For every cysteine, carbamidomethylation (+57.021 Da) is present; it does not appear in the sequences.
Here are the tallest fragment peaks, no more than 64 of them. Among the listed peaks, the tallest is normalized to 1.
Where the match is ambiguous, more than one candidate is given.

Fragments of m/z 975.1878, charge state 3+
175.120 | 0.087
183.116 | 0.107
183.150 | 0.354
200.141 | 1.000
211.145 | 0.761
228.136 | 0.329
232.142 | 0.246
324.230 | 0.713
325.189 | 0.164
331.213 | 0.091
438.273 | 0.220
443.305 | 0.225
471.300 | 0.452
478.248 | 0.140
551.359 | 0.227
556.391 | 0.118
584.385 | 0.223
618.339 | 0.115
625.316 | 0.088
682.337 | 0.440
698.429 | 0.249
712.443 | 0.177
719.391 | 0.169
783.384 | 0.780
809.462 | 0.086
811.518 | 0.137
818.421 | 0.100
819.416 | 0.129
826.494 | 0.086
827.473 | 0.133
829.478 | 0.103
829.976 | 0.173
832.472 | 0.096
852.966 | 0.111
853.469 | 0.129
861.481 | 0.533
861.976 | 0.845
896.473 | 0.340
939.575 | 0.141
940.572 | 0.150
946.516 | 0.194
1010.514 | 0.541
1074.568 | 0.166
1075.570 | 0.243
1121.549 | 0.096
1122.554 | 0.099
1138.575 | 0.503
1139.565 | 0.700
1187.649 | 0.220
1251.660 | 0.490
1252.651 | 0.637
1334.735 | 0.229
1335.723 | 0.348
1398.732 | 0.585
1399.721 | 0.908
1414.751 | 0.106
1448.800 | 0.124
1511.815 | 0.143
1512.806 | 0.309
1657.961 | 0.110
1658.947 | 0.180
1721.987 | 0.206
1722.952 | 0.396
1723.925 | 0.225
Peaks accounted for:
228.14: b2 +NI
325.19: b3 +P
438.27: b4 +L
551.36: b5 +L
698.43: b6 +F
811.52: b7 +L
939.58: b8 +Q
200.14: a2
940.57: b8 13C
Sequence: NIPLLFLQNITGFMVGREYEAEGIAK
Confidence: probable
Runners-up: none
PTMs: none | Theoretical neutral mass: 2922.5314 Da | Matched intensity: 14% | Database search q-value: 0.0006 | Protein match: Methylcrotonoyl-CoA carboxylase beta chain, mitochondrial (MCCC2, Q9HCC0) | Position in protein: 395-420 | Protein's organism: Homo sapiens | Neutral mass: 2922.542 Da

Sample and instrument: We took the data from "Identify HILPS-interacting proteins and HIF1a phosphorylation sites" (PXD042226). Species sampled: Homo sapiens. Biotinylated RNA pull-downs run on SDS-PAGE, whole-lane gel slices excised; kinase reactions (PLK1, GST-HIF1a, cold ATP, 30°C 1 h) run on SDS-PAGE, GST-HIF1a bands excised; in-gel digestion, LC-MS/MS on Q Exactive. Conditions of this sample: material: RNA pull-down eluate; treatment: bait: biotinylated sense HILPS RNA. Digestion: trypsin. The peptide ions were fragmented by HCD; the mass spectrometer was Q Exactive.